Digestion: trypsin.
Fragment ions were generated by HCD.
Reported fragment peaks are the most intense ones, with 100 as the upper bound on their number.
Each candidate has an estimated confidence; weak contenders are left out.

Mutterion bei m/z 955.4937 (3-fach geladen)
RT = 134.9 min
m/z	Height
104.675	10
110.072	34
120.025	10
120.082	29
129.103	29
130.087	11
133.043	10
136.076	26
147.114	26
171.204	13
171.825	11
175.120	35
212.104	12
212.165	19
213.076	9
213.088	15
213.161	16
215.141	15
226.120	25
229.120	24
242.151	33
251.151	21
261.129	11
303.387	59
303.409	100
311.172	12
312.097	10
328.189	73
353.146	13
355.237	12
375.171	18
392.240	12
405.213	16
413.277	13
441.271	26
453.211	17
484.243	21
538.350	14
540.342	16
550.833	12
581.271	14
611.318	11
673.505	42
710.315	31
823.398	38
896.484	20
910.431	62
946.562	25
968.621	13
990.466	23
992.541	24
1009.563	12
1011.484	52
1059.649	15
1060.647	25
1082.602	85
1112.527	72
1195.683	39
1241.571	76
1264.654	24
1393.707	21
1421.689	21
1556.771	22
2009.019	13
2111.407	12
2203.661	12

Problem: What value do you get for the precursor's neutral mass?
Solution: 2863.459 Da. Working: subtract the proton mass 1.00728 from the m/z, then multiply by 3.

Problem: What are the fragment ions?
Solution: y1+ +R = 175.120, y3+ +YD = 453.211, y4+ +Q = 581.271, y5+ +E = 710.315, y6+ +L = 823.398, y7+ +S = 910.431, y8+ +T = 1011.484, y9+ +T = 1112.527, y10+ +E = 1241.571, b2+ +LD = 229.120, b3+ +V = 328.189, b4+ +L = 441.271, b5+ +V = 540.342, b9+ = 896.484, b10-NH3+ = 992.541, a4+ = 413.277, internal AGI = 242.151, internal AGII = 355.237, imm(Y) = 136.076

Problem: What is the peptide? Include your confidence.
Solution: LDVLVNNAGIIETGTIETTSLEQYDR
Match probability: 0.99
Alternative assignments: n/a

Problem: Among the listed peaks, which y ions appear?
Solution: y1, y3, y4, y5, y6, y7, y8, y9 and y10.

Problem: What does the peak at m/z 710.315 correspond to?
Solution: m/z 710.315 is assigned as y5+, that is, the last 5 residues (EQYDR), charge 1+.

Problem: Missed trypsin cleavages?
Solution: There are none.